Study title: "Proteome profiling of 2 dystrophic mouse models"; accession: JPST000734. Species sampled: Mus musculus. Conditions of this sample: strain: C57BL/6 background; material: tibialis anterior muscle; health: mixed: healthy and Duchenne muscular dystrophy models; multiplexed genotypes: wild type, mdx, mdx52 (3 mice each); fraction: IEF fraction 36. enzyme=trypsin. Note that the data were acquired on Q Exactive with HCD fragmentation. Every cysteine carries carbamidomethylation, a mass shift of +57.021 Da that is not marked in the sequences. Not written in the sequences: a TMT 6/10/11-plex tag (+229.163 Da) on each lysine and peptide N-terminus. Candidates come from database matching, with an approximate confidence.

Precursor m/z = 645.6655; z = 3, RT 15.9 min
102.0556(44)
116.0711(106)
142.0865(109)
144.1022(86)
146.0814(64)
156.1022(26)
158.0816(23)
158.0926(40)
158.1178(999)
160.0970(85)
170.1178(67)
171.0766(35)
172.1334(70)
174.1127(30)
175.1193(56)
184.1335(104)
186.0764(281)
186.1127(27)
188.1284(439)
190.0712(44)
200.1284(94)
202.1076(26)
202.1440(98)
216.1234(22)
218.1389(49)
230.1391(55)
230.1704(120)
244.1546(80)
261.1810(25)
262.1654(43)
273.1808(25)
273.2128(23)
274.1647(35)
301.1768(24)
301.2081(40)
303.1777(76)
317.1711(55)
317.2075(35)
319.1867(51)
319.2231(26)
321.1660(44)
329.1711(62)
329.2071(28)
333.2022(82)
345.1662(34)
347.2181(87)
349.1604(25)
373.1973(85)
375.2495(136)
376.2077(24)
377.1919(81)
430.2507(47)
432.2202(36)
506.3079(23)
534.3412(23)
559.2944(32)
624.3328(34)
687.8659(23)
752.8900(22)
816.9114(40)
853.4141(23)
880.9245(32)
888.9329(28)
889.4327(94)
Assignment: AEEEGKGSQEEAGR (0.90)
Modifications: only the fixed ones
Elemental formula: C73[13C]8H133N21[15N]2O31
Precursor mass error: -0.0 ppm
Matched intensity: 13%
Bonds covered: 9 of 13
Observed mass: 1933.975 Da
What each peak is:
175.1193 y1
303.1777 y3
432.2202 y4
345.1662 y6++
624.3328 y10++
301.2081 b1
430.2507 b2
559.2944 b3
687.8659 b9++
816.9114 b11++
158.0926 y1-NH3
273.2128 a1
102.0556 imm(E)
230.1704 whole tag